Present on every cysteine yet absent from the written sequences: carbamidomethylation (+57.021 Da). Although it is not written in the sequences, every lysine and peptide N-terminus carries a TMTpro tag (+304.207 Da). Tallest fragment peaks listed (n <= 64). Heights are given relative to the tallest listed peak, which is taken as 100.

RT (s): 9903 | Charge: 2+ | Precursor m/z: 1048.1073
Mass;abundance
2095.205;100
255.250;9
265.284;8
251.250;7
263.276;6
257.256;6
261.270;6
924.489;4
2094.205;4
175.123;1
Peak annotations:
924.49: y9
2095.21: precursor
Suggested sequence: VGLLEELLPGQPEAVAR, 60%; other, 40%
Measured neutral mass: 2094.200 Da

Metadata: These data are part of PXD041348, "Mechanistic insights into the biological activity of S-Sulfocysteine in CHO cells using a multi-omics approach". The biological source of the sample is Cricetulus griseus. Conditions of this sample: run type: fraction series; strain: CHO-K1 GS; material: cells; extract: tryptic peptides, high pH reversed-phase fraction; fraction: fraction 3. Cleavage enzyme: trypsin. Data were collected on timsTOF Pro.